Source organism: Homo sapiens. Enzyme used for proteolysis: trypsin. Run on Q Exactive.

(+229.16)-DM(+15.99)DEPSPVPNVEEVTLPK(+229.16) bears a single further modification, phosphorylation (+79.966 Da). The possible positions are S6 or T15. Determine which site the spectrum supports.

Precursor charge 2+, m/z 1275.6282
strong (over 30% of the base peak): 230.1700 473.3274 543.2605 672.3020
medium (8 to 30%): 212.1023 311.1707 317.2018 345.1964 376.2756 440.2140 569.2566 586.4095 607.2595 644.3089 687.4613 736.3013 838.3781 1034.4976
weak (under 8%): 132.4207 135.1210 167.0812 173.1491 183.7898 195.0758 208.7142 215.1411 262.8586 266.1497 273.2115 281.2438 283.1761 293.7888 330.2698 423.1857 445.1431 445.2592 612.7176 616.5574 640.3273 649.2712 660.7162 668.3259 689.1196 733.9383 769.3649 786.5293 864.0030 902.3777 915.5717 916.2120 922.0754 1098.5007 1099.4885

A modification at S6 accounts for y4 at 687.4613, y5 at 786.5293 and y6 at 915.5717, whereas one at T15 does not. The modification lies on S6, hence (+229.16)-DM(+15.99)DEPS(+79.97)PVPNVEEVTLPK(+229.16).

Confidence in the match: 0.99
Explained peaks:
mz,ion
230.1700,whole tag
311.1707,internal-VPN
317.2018,a1
345.1964,b1
376.2756,y1
440.2140,internal-PNVE
473.3274,y2
543.2605,b3-CH4SO
569.2566,internal-PNVEE
586.4095,y3
607.2595,b3
668.3259,internal-PNVEEV
672.3020,b4-CH4SO
687.4613,y4
736.3013,b4
786.5293,y5
902.3777,b6-H3PO4
915.5717,y6
1098.5007,b8-H3PO4